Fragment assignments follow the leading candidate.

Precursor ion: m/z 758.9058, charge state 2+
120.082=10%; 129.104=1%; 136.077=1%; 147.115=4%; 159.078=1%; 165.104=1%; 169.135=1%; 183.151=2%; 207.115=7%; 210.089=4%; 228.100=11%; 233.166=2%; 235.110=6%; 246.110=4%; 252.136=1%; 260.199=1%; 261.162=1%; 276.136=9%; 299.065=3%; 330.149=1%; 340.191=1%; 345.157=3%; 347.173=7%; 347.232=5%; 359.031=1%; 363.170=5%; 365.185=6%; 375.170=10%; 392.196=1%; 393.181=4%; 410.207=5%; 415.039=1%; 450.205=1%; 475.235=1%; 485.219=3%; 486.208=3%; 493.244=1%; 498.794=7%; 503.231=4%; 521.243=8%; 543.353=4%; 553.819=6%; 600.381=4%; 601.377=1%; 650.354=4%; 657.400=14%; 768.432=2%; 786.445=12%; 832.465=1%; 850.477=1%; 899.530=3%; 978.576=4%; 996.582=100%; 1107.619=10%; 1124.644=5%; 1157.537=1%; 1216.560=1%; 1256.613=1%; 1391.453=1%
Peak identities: y1 +K = 147.115; y2 +L = 260.199; y3 +S = 347.232; y5 +PV = 543.353; y6 +G = 600.381; y7 +G = 657.400; y8 +E = 786.445; y9 +I = 899.530; y10 +P = 996.582; y10^2+ = 498.794; y11 +Q = 1124.644; b2 +AS = 159.078; b3 +S = 246.110; b4 +F = 393.181; b5 +Q = 521.243; y1-18 = 129.104; y8-18 = 768.432; y10-18 = 978.576; y11-17 = 1107.619; y11-18^2+ = 553.819; b3-18 = 228.100; b4-18 = 375.170; b5-18 = 503.231; a4 = 365.185; a5 = 493.244; int SF-28 = 207.115; int SF = 235.110; int FQ = 276.136; int PIE = 340.191; int SFQ-18 = 345.157; int SFQ = 363.170; int SSFQ = 450.205; imm. F = 120.082
Best match: ASSFQPIEGGPVSLK (firm, 99%)
Monoisotopic mass: 1515.7933 Da
Protein: Fc receptor-like protein 2 (FCRL2, Q96LA5)
Protein's organism: Homo sapiens
Measured neutral mass: 1515.797 Da

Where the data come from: Sample source (organism): Homo sapiens. The spectra were recorded with HCD fragmentation.